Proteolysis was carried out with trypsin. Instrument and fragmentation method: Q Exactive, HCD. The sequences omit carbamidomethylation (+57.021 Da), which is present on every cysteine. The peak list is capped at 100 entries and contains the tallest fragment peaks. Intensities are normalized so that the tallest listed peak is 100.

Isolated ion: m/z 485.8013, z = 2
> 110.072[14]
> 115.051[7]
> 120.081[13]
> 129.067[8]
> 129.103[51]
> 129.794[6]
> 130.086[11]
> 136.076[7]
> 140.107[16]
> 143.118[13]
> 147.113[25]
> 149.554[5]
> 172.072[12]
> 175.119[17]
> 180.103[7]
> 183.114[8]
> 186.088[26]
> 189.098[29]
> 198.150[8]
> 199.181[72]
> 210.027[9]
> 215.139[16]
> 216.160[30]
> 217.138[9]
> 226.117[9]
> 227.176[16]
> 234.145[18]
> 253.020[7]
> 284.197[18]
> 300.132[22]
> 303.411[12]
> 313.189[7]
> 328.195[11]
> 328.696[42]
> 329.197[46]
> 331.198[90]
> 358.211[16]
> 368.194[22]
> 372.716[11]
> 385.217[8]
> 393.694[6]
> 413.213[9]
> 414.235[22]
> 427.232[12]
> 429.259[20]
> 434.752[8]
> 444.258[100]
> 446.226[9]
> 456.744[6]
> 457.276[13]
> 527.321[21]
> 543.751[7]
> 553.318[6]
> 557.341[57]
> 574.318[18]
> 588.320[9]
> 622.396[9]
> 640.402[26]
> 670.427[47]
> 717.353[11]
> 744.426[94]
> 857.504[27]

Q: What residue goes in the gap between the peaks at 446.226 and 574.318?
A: It works out to 128.092, which fits lysine (K) (residue mass 128.095).

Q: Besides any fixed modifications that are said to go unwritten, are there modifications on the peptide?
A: No modifications to list.

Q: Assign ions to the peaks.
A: 129.103 is y1-H2O, 130.086 is y1-NH3, 147.113 is y1, 199.181 is a2, 227.176 is b2, 234.145 is y2, 284.197 is b3, 313.189 is y3-H2O, 331.198 is y3, 372.716 is y7^2+, 414.235 is int(GIKD), 429.259 is y8^2+, 446.226 is y4, 574.318 is y5, 622.396 is b6-H2O, 640.402 is b6, 744.426 is y7, 857.504 is y8

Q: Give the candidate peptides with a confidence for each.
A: ILGIKDPSK
Certainty: 0.99
Next best: nothing close

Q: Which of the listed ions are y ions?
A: y1, y2, y3, y4, y5, y7 and y8.